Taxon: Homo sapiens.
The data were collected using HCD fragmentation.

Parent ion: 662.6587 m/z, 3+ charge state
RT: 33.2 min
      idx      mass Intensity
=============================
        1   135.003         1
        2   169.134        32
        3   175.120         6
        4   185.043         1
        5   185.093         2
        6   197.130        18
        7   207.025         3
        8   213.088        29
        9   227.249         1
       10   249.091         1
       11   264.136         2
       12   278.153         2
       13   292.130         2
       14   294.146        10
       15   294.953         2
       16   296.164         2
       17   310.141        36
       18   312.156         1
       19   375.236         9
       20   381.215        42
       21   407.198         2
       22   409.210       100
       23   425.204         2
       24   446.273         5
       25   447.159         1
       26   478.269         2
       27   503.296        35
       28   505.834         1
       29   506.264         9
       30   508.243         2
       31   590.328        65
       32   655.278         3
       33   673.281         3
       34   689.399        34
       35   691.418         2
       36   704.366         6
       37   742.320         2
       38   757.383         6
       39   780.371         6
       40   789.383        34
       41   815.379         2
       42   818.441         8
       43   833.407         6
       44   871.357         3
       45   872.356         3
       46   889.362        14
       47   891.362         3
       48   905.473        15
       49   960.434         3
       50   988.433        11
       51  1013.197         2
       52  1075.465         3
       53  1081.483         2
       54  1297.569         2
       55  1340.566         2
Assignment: PDPVPPTETM[Oxidation]SEVSGATVR
Est. probability: 99%
PTMs: oxidation on M10
Calculated mass: 1984.9412 Da
Error: +6.6 ppm
Taxon: Homo sapiens
Measured neutral mass: 1984.954 Da
Fragment assignments: 409.210 -> b4, 590.328 -> y6, 381.215 -> a4, 310.141 -> b3, 503.296 -> y5, 789.383 -> y15++, 689.399 -> y7, 169.134 -> int PV-CO, 213.088 -> b2, 197.130 -> int PV, 905.473 -> y9, 375.236 -> y3, 506.264 -> b5, 818.441 -> y8, 704.366 -> b7, 175.120 -> y1, 780.371 -> y15-H2O++, 757.383 -> y15-CH4SO++, 833.407 -> b8, 446.273 -> y4, 292.130 -> b3-H2O, 425.204 -> int PPTE, 1297.569 -> b12, 278.153 -> int PPT-H2O, 1081.483 -> b10, 296.164 -> int PPT, 478.269 -> a5, 185.093 -> a2, 312.156 -> int DPV, 249.091 -> int TM[Oxidation]